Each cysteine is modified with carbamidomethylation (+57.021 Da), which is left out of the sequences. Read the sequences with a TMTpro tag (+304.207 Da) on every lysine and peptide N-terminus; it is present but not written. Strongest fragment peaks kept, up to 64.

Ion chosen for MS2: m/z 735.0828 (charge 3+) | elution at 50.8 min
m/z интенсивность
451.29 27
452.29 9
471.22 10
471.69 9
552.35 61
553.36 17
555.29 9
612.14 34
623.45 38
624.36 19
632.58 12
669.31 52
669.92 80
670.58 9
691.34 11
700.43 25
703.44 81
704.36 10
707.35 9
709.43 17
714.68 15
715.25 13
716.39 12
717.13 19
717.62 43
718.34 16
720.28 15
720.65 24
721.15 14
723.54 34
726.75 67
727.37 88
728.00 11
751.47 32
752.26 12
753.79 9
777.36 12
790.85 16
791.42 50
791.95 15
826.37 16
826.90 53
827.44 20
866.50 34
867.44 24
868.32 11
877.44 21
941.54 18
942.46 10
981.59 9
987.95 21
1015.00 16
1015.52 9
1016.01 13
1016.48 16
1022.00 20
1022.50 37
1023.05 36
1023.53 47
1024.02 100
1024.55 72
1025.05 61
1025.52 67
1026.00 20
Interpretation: PGRPAGTPALDDQATK (confidence 99%)
Theoretical neutral mass: 2202.2254 Da; Precursor error: +0.5 ppm; Matched intensity: 32%; Backbone bonds with an ion: 8 of 15; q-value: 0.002; Organism: Streptomyces formicae; Observed mass: 2202.227 Da; Termini: one end was not made by the enzyme
Assigned peaks:
b12^2+: 727.37
y2: 552.35
b14^2+: 826.90
b11^2+: 669.31
b13^2+: 791.42
y3: 623.45
b10^2+: 612.14
y5: 866.50
y4: 751.47
y1: 451.29
b15^2+: 877.44
y3 iso1: 624.36
b7: 941.54
y2 iso1: 553.36
b7 iso1: 942.46
b9^2+: 555.29
y6: 981.59
y1 iso1: 452.29

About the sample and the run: The sample under study is from Streptomyces formicae. Conditions of this sample: material: whole-cell biomass; medium: SFM agar; time: 5 days growth. The proteins were cleaved with trypsin. Spectra were acquired by CID fragmentation; the instrument was Orbitrap Eclipse. Fragments were measured at unit resolution, so match them within 0.5 m/z.